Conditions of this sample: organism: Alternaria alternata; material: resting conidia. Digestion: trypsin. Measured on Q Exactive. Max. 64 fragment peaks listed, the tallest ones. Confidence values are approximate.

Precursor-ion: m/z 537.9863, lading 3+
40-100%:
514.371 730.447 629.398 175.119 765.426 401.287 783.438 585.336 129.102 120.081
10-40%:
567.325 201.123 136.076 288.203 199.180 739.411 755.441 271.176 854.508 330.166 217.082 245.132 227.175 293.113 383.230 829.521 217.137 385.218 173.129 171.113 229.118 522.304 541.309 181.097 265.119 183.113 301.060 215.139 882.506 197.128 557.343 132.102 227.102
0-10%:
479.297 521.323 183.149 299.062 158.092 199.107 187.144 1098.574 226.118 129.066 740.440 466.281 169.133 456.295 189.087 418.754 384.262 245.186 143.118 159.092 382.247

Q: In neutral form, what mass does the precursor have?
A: Taking the proton mass 1.00728 off the m/z and then multiplying by 3 gives 1610.937 Da.

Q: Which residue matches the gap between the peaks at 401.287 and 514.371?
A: Spacing 113.084 -> leucine or isoleucine (L/I), residue mass 113.084.

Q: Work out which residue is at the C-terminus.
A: Arginine, i.e. R.

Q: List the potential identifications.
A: EVRVTPTVTDIIIR - near certain

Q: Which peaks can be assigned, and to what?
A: {"y1-NH3": 158.09, "internal TP-CO": 171.11, "y1": 175.12, "internal TP-H2O": 181.10, "internal TD-CO": 189.09, "internal TP": 199.11, "internal II-CO": 199.18, "a2": 201.12, "internal TD": 217.08, "internal II": 227.18, "b2": 229.12, "y2-NH3": 271.18, "y2": 288.20, "internal TDI": 330.17, "y3-NH3": 384.26, "b3": 385.22, "y3": 401.29, "internal VRVT": 456.30, "b4-H2O": 466.28, "y4": 514.37, "a5": 557.34, "b5-H2O": 567.33, "b5": 585.34, "y5": 629.40, "y6": 730.45, "a7": 755.44, "b7-H2O": 765.43, "b7": 783.44, "y7": 829.52, "a8": 854.51, "b8": 882.51, "b10": 1098.57}

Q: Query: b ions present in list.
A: b2, b3, b5, b7, b8 and b10.

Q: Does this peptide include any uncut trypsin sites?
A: Yes; the enzyme missed 1, after R3.

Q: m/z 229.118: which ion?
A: m/z 229.118 = b2; the first 2 residues (EV), charge 1+.

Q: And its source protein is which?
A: 40S ribosomal protein S3 (AA0117_g7188, A0A177DVM2, Alternaria alternata), residues 41 to 54; it is shared, with other genes numbering 2.